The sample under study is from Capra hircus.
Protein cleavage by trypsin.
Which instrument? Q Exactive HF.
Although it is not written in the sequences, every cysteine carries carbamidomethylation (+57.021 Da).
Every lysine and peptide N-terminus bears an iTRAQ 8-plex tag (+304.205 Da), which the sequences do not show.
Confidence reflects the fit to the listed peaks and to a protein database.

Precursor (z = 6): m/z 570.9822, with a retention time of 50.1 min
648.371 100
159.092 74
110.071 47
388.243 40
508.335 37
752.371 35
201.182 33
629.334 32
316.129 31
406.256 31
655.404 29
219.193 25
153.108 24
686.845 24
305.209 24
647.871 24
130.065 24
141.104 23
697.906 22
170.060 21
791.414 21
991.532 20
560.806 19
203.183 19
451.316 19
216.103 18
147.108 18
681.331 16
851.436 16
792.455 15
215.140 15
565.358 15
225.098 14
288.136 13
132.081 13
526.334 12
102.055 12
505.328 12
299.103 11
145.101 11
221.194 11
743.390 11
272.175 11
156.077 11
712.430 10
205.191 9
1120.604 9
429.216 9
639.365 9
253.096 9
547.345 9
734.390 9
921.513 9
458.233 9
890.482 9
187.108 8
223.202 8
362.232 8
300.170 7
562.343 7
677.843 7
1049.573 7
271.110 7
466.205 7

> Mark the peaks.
{"y1": 451.316, "y2": 508.335, "y3": 655.404, "y4": 792.455, "y5": 921.513, "y6": 1049.573, "y7": 1120.604, "y7++": 560.806, "y8++": 629.334, "y9++": 686.845, "y9+++": 458.233, "y10++": 743.390, "b1": 406.256, "b2": 505.328, "b3": 562.343, "b5++": 526.334, "b7++": 648.371, "b8++": 697.906, "y9-H2O++": 677.843, "y10-H2O++": 734.390, "y11-NH3++": 791.414, "b7-H2O++": 639.365, "internal IW-CO": 272.175, "internal WE-CO": 288.136, "internal IW": 300.170, "internal WE": 316.129, "internal HAQE": 466.205, "internal GGK": 547.345, "imm E": 102.055, "imm H": 110.071, "imm W": 159.092}

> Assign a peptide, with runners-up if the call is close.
{"TVGGKEDVIWELLN[Deamidated]HAQEHFGK": "98%"}